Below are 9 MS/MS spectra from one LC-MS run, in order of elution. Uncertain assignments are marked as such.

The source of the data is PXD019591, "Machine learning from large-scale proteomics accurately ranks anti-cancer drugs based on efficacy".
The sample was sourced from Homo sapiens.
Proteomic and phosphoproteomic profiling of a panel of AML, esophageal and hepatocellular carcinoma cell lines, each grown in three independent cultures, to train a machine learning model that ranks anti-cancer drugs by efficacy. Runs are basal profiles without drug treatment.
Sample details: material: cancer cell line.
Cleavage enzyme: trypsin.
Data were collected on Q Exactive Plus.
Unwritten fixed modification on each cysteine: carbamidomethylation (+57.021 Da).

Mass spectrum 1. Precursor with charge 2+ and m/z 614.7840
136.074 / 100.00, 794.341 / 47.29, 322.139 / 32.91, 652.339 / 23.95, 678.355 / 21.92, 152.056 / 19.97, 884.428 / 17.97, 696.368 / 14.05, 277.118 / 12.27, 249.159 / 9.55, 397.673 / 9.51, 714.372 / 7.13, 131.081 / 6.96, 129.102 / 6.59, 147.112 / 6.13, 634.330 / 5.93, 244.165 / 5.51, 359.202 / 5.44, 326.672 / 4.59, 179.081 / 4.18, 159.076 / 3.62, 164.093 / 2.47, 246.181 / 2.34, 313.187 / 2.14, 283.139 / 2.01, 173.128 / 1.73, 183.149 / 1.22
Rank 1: SAYLPGQTS(+79.97)PK
P(correct): 90%
Also possible: SAYLPGQT(+79.97)SPK (prob. 5%)
PTMs: phosphorylation on S9
Molecular formula: C51H82N13O20P
Bonds covered: 5 of 10
Organism: Homo sapiens
Observed mass: 1227.553 Da
Peak labels, assuming the first:
129.102 y1-H2O
131.081 a2
136.074 Y immonium
147.112 y1
159.076 b2
244.165 y2
283.139 internal-PGQ
313.187 y3-H3PO4
322.139 b3
397.673 y7++
696.368 y7-H3PO4
794.341 y7

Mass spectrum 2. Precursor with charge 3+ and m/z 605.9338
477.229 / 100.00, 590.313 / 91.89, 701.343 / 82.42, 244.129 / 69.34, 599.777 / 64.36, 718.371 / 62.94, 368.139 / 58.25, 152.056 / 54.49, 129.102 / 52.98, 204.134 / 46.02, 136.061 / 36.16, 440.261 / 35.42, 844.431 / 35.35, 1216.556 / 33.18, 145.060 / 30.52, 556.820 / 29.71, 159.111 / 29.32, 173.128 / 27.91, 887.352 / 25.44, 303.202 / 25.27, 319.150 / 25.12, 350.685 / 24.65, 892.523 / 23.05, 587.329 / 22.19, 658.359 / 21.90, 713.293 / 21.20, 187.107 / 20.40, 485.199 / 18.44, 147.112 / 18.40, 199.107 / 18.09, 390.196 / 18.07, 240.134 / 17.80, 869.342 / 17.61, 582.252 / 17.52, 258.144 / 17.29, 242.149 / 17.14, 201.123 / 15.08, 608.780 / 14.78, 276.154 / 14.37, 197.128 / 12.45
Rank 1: DGDKS(+79.97)PMSSLQISNEK
P(correct): 85%
Also possible: DGDKSPMS(+79.97)SLQISNEK (prob. 10%)
PTMs: phosphorylation on S5
Molecular formula: C70H119N20O32PS
Bonds covered: 6 of 15
Organism: Homo sapiens
Observed mass: 1814.780 Da
Peak labels, assuming the first:
129.102 y1-H2O
145.060 a2
147.112 y1
258.144 y2-H2O
276.154 y2
350.685 y6-H2O++
390.196 y3
477.229 y4
485.199 b5-H3PO4
582.252 b6-H3PO4
590.313 y5
701.343 y6-NH3
713.293 b7-H3PO4
718.371 y6
887.352 b9-H3PO4

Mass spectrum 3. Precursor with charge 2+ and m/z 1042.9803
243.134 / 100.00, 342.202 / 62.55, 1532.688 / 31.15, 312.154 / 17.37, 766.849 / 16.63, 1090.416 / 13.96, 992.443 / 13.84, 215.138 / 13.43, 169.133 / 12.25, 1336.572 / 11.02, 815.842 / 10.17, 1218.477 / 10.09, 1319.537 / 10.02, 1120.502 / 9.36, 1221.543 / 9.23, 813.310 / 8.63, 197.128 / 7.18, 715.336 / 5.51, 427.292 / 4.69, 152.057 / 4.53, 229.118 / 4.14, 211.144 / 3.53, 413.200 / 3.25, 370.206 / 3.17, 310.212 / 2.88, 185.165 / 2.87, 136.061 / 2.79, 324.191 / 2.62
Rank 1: IEVLPVDTGAGGYSGNSGS(+79.97)PK
P(correct): 75%
Also possible: IEVLPVDTGAGGYSGNS(+79.97)GSPK (prob. 10%)
Organism: Homo sapiens
Observed mass: 2083.946 Da
Peak labels, assuming the first:
169.133 internal-PV-CO
197.128 internal-PV
211.144 internal-LP
215.138 a2
229.118 internal-EV
243.134 b2
310.212 internal-VLP
312.154 internal-PVD
324.191 b3-H2O
342.202 b3
370.206 y4-H3PO4
413.200 internal-PVDT
715.336 y8-H3PO4
766.849 y17-H3PO4++
813.310 y8
815.842 y17++
992.443 y11-H3PO4
1090.416 y11
1120.502 y13-H3PO4
1218.477 y13
1221.543 y14-H3PO4
1319.537 y14
1336.572 y15-H3PO4
1532.688 y17-H3PO4

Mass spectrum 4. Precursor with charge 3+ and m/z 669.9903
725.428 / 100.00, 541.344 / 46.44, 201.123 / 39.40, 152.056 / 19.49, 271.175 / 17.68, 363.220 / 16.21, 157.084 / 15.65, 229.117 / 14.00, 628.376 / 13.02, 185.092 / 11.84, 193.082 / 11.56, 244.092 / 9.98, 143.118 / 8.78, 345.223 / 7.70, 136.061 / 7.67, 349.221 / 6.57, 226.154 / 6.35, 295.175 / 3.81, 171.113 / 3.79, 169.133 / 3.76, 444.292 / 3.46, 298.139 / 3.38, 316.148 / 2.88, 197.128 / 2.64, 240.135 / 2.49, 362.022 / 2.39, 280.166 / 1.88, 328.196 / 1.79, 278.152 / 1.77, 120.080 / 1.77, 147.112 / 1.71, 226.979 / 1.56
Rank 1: DLSTS(+79.97)PKPS(+79.97)PIPSPVLGR
P(correct): 65%
Also possible: DLST(+79.97)SPKPS(+79.97)PIPSPVLGR (prob. 10%); DLST(+79.97)S(+79.97)PKPSPIPSPVLGR (prob. 5%)
Organism: Homo sapiens
Observed mass: 2006.949 Da
Peak labels, assuming the first:
143.118 internal-LG-CO
169.133 internal-PV-CO
171.113 internal-LG
185.092 internal-PS
197.128 internal-PV
201.123 a2
226.154 internal-PK
229.117 b2
271.175 y5++
298.139 b3-H2O
316.148 b3
328.196 y3-NH3
345.223 y3
363.220 y7++
444.292 y4
541.344 y5
628.376 y6
725.428 y7

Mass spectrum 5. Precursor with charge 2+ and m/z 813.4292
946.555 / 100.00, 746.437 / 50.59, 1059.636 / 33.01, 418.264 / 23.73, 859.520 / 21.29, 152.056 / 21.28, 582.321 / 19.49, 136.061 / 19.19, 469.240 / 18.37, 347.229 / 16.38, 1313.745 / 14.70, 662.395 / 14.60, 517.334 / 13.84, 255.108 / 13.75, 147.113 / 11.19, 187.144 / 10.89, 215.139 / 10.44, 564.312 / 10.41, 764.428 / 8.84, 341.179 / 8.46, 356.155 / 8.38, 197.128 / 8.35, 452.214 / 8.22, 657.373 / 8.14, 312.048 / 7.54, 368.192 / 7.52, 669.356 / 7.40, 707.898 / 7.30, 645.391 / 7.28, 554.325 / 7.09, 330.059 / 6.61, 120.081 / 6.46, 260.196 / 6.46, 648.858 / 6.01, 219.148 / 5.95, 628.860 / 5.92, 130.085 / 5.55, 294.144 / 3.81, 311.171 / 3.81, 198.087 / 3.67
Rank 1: LTGS(+79.97)QLSITQVASIK
P(correct): 99%
PTMs: phosphorylation on S4
Molecular formula: C67H121N18O26P
Bonds covered: 11 of 14
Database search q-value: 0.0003
Organism: Homo sapiens
Observed mass: 1624.844 Da
Peak labels:
130.085 y1-NH3
147.113 y1
187.144 a2
197.128 b2-H2O
215.139 b2
260.196 y2
341.179 b4-H3PO4
347.229 y3
418.264 y4
469.240 b5-H3PO4
517.334 y5
582.321 b6-H3PO4
628.860 y12-H3PO4++
645.391 y6
657.373 y13-H3PO4++
669.356 b7-H3PO4
707.898 y14-H3PO4++
746.437 y7
859.520 y8
946.555 y9
1059.636 y10
1313.745 y13-H3PO4

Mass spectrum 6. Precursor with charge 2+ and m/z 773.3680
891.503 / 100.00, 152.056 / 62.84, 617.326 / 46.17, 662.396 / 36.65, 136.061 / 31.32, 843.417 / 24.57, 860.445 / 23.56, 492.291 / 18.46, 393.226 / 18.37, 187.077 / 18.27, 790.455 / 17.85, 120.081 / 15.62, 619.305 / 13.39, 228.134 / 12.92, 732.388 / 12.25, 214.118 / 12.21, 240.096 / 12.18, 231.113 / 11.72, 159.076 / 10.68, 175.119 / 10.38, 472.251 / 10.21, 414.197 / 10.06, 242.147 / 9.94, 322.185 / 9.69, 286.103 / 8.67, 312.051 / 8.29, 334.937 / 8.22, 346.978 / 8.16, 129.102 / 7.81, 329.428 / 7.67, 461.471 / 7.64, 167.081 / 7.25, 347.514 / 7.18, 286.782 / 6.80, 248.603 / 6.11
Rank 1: ASDT(+79.97)SLTQGIVAFR
P(correct): 50%
Also possible: ASDTS(+79.97)LTQGIVAFR (prob. 45%)
Organism: Homo sapiens
Observed mass: 1544.721 Da
Peak labels, assuming the first:
120.081 F immonium
159.076 b2
175.119 y1
322.185 y2
393.226 y3
492.291 y4
662.396 y6
790.455 y7
891.503 y8

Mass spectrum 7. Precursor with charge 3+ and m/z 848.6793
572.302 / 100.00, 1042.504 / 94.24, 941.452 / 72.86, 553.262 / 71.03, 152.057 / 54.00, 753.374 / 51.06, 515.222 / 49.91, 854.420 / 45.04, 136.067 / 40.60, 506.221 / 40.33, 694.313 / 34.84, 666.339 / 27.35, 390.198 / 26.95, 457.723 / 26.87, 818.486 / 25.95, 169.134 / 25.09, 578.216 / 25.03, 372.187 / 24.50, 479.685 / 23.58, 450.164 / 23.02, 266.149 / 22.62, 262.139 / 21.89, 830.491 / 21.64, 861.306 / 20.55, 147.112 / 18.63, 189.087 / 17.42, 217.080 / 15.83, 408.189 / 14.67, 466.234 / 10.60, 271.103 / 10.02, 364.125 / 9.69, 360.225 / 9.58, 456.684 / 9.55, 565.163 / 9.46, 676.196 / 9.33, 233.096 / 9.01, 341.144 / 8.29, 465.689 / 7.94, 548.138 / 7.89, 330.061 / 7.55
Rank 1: QGS(+79.97)PDQVS(+79.97)PVSEMTSTSLYQDK
P(correct): 98%
PTMs: phosphorylation on S3 and phosphorylation on S8
Molecular formula: C99H160N26O46P2S
Bonds covered: 10 of 21
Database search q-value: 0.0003
Organism: Homo sapiens
Observed mass: 2543.016 Da
Peak labels:
147.112 y1
189.087 internal-TS
217.080 internal-SE
233.096 internal-MT
262.139 y2
341.144 internal-PDQ
364.125 internal-VS(+79.97)P
372.187 y3-H2O
390.198 y3
548.138 b5-NH3
553.262 y4
565.163 b5
666.339 y5
676.196 b6-NH3
694.313 b7-H3PO4
753.374 y6
854.420 y7
861.306 b8-H3PO4
941.452 y8
1042.504 y9

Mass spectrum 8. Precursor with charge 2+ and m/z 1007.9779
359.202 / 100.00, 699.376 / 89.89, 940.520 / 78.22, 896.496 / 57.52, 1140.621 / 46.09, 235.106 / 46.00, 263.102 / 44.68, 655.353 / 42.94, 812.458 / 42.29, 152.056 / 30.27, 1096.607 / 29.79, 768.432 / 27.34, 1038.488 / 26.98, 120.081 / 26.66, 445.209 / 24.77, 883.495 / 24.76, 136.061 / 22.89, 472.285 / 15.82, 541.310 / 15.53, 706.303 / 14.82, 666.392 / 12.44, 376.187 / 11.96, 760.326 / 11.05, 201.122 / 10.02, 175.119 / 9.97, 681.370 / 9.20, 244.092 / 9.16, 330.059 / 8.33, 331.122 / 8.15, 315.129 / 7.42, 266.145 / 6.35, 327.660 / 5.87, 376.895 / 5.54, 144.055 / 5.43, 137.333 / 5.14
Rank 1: DFLSNEASLGAIGTS(+79.97)LPSR
P(correct): 85%
Also possible: DFLSNEASLGAIGT(+79.97)SLPSR (prob. 15%)
PTMs: phosphorylation on S15
Molecular formula: C83H136N23O33P
Bonds covered: 7 of 18
Organism: Homo sapiens
Observed mass: 2013.941 Da
Peak labels, assuming the first:
120.081 F immonium
175.119 y1
201.122 internal-LS
235.106 a2
244.092 internal-NE
263.102 b2
315.129 internal-NEA
331.122 internal-SNE
359.202 y3
376.187 b3
445.209 b4-H2O
472.285 y4
541.310 y5-H3PO4
699.376 y7-H3PO4
706.303 b6
760.326 b7-NH3
812.458 y8-H3PO4
883.495 y9-H3PO4
940.520 y10-H3PO4
1038.488 y10
1140.621 y12-H3PO4

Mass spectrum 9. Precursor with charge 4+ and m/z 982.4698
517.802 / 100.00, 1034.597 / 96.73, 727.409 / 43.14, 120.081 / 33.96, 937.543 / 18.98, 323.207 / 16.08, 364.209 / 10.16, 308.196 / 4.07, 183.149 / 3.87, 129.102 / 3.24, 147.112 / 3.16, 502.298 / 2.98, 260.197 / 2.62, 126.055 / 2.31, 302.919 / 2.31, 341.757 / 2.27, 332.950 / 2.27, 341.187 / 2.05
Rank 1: no reliable match
Observed mass: 3925.850 Da